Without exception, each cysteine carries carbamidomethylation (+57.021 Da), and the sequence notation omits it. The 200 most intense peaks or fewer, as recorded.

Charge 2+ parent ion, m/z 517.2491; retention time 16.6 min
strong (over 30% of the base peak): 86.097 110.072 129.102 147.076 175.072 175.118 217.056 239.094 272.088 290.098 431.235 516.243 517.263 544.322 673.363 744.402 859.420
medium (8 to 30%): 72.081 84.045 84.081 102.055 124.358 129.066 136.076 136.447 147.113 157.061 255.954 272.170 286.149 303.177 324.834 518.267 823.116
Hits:
1) SSDAEIQQR [very strong]
Modifications: none
Share of listed intensity explained: 55%
Bonds covered: 7 of 8
Precursor neutral mass: 1032.484 Da
Order taken from the database: none
Fragment ions:
147.08: a2
673.36: y5
544.32: y4
431.24: y3
86.10: Imm-L/I
859.42: y7
175.12: y1
744.40: y6
290.10: b3
175.07: b2
272.09: b3-H2O
84.05: Imm-E-H2O
303.18: y2
157.06: b2-H2O
102.06: Imm-E
286.15: y2-NH3

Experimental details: The protease here was trypsin. The measurements used Q Exactive HF-X as the mass spectrometer and HCD for fragmentation.